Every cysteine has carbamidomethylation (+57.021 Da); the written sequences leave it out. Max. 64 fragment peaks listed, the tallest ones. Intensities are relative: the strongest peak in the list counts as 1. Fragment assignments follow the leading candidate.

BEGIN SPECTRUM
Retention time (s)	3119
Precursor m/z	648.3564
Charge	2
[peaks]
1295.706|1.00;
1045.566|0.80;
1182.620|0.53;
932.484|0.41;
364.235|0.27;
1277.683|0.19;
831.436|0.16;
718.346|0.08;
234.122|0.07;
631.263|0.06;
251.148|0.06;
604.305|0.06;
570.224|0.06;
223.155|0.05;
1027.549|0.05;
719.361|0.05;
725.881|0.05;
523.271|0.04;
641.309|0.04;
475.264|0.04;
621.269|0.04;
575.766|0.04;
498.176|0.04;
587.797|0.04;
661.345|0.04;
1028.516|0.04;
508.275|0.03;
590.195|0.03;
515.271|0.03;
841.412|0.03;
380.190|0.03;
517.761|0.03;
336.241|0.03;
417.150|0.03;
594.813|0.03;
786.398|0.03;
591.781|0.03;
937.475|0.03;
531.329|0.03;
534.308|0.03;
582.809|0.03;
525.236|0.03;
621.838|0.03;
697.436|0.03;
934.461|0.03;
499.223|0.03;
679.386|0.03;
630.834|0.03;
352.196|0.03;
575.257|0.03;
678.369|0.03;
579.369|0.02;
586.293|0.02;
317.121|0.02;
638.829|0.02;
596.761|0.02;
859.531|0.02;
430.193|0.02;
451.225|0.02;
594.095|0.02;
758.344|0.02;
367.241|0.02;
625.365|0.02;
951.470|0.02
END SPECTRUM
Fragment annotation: 475.264 -> y4, 604.305 -> y5 +E, 718.346 -> y6 +N, 831.436 -> y7 +L, 932.484 -> y8 +T, 1045.566 -> y9 +L, 1182.620 -> y10 +H, 251.148 -> b2 +IH, 364.235 -> b3 +L, 586.293 -> y5-H2O, 1027.549 -> y9-H2O, 582.809 -> y10-H2O++, 223.155 -> a2, 336.241 -> a3, 1295.706 -> precursor, 352.196 -> HLT internal, 430.193 -> ENSV internal
Best candidate: IHLTLNENSVR - 0.99
Modifications: none
Elemental formula: C55H94N18O18
Monoisotopic mass: 1294.6993 Da
Explained intensity: 68%
Bonds covered: 7 of 10
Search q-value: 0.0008
Source protein: Outer membrane protein OmpA (SAMN05444388_103241, A0A1M5KWV7)
Species: Flavobacterium johnsoniae
Measured neutral mass: 1294.698 Da
Peptide ends: one end was not made by the enzyme

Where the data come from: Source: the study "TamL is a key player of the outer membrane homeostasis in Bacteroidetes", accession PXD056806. The sample was obtained from Flavobacterium johnsoniae. Sample details: medium: CYE medium. The proteins underwent trypsin digestion. Recorded on timsTOF Pro.